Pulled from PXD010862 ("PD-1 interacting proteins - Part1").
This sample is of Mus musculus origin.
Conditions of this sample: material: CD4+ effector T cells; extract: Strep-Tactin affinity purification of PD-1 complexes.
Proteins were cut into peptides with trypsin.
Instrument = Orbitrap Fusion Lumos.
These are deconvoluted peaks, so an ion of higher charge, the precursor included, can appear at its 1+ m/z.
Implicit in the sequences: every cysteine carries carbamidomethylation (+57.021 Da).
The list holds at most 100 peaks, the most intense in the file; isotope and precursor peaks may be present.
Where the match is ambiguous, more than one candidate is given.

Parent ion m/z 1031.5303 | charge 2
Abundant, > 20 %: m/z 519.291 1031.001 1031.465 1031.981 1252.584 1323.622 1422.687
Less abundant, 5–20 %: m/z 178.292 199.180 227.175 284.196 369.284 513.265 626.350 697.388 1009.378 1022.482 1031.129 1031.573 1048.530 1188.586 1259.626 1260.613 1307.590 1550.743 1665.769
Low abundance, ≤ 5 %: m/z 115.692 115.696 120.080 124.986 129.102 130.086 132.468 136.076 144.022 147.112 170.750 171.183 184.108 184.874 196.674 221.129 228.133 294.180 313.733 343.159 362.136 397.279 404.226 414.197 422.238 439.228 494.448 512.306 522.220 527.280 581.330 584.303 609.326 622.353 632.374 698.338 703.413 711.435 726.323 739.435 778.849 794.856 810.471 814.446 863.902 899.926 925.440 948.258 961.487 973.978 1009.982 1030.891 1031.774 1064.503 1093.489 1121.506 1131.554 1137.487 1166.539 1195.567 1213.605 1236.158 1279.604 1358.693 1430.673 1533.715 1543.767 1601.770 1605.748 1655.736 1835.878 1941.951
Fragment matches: immonium F = 120.080, y1-H2O = 129.102, y1-NH3 = 130.086, y1 = 147.112, a2 = 199.180, b2 = 227.175, internal-QV = 228.133, b3 = 284.196, y2 = 294.180, internal-DQV = 343.159, a4 = 369.284, b4 = 397.279, y4-H2O = 404.226, internal-GLDQ = 414.197, y4 = 422.238, b5 = 512.306, y5 = 519.291, b6-H2O = 622.353, y6 = 632.374, y7 = 703.413, a7 = 711.435, b7 = 739.435, b8 = 810.471, y8-H2O = 814.446, y9 = 961.487, y10 = 1048.530, y12-CH4SO = 1188.586, y11 = 1195.567, y12 = 1252.584, y13-CH4SO = 1259.626, y13 = 1323.622, y14-CH4SO = 1358.693, y14 = 1422.687, b14 = 1430.673, y15-NH3 = 1533.715, b15 = 1543.767, y15 = 1550.743, y16-CH4SO = 1601.770, y16 = 1665.769, y18 = 1835.878
ID: IIGLDQVAGM(ox)SET(fo)ALPGAFK
Est. probability: 0.85
Other possibilities: n/a
Modified residues: oxidation on M10 and formylation on T13
Molecular formula: C91H148N22O30S
Theoretical neutral mass: 2061.0452 Da
Mass error: +0.4 ppm
Cleavages seen: 16 of 19
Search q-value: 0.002
Protein match: Myosin-9 (Myh9, Q8VDD5)
Residues: 618-637
Protein's organism: Mus musculus
Precursor neutral mass: 2061.046 Da